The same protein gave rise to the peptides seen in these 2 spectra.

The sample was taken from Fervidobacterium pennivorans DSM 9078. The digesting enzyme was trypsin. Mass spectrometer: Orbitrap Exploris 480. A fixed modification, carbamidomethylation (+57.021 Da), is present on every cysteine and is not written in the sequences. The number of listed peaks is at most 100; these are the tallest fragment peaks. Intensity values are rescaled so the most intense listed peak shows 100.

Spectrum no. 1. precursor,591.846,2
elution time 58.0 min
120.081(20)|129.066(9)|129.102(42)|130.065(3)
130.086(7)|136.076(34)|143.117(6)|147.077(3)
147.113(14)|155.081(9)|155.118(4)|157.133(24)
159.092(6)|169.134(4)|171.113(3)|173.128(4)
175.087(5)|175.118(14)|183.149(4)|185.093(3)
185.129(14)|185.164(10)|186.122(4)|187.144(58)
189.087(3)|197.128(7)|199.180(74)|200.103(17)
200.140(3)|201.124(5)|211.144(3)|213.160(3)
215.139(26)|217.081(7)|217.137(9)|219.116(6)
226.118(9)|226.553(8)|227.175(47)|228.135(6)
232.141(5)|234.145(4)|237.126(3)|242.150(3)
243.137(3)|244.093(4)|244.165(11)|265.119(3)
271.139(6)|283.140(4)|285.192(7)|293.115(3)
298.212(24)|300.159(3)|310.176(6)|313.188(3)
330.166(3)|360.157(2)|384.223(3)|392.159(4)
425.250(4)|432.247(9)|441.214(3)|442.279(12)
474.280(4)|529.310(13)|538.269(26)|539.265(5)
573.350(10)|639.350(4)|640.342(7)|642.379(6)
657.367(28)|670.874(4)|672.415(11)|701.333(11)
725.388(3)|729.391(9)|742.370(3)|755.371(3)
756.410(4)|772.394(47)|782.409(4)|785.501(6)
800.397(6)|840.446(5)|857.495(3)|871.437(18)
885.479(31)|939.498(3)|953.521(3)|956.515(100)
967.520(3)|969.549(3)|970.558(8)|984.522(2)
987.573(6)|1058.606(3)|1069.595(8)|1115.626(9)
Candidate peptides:
1. IIAIDQSPIGR: 99%
Marked peaks:
y1	175.118
a2	199.180
b2	227.175
y2	232.141
b3	298.212
y4-NH3	425.250
y4	442.279
y5	529.310
y6-H2O	639.350
y6-NH3	640.342
y6	657.367
y7-NH3	755.371
y7	772.394
y8	885.479
y9	956.515
y10	1069.595
Likely co-fragmented peptide: AGAIAVYPMYK, 2+, precursor 592.31. Ions: b2 129.066, y1 147.113, b3 200.103, y2 310.176, b4 313.188, b5 384.223, y3 441.214, y4 538.269, y5 701.333, y6 800.397, y7 871.437, y8 984.522

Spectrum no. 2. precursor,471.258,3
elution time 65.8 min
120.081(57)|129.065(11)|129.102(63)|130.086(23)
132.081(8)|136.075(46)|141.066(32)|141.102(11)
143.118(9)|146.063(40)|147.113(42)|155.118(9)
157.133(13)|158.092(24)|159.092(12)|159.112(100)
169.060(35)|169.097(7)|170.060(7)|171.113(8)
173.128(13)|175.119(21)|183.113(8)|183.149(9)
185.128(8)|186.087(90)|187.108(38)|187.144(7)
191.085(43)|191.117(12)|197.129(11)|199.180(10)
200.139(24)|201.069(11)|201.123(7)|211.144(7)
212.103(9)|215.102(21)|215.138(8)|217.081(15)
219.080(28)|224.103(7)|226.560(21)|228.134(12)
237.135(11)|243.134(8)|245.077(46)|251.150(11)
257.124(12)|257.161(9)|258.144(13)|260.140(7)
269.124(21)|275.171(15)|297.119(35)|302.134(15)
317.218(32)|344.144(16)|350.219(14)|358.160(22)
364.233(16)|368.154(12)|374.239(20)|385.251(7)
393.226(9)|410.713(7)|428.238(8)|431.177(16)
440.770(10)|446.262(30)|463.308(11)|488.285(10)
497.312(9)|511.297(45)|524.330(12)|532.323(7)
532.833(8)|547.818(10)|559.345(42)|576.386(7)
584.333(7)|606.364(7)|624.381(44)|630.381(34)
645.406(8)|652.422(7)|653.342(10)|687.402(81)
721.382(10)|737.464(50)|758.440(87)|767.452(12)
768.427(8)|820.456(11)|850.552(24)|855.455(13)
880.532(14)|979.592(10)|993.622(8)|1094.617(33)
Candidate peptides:
1. MSVDEIIIHVQK: 99%
Marked peaks:
y1-H2O	129.102
y1-NH3	130.086
y1	147.113
a2	191.085
b2-H2O	201.069
b2	219.080
y2-H2O	257.161
y2-NH3	258.144
y2	275.171
y3	374.239
y4	511.297
y9++	547.818
y5	624.381
y6	737.464
y7	850.552
y8	979.592
y9	1094.617

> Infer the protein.
UvrABC system protein A (uvrA, H9U9L4).

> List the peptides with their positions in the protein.
MSVDEIIIHVQK (130-141), IIAIDQSPIGR (660-670).

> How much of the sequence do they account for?
Out of 937 residues, 23; that is 2%.